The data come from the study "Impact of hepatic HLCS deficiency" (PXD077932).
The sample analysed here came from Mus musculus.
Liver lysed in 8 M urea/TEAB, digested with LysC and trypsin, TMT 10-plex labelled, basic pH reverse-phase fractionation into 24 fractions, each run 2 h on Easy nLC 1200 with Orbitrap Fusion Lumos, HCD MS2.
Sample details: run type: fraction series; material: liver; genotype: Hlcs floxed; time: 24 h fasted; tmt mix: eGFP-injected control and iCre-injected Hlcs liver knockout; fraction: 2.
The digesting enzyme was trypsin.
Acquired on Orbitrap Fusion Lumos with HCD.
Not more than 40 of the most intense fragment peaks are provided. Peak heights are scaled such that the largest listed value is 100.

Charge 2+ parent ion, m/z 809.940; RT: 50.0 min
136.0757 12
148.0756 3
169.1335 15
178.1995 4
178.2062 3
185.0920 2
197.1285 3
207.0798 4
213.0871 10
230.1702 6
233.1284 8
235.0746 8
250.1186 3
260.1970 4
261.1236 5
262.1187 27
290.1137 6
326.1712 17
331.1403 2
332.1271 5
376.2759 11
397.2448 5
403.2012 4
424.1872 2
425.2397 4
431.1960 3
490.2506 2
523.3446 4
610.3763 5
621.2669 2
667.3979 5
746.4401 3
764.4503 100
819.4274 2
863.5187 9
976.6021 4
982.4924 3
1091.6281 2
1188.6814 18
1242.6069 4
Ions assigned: int. PV-CO 169.1335; int. SP 185.0920; int. PV 197.1285; a2 207.0798; int. PD 213.0871; cleaved tag 230.1702; b2 235.0746; int. PDL 326.1712; b3 332.1271; y1 376.2759; a4 403.2012; int. VPDL 425.2397; b4 431.1960; y2 523.3446; y3 610.3763; y4 667.3979; y5-H2O 746.4401; y5 764.4503; y6 863.5187; y7 976.6021; y8 1091.6281; y9 1188.6814
Peptide: M[Oxidation]SPVPDLVPGSFK[TMT6plex] (secure, 99%)
PTMs: oxidation on M1 and a TMT 6/10/11-plex tag on K13
Intensity explained: 71%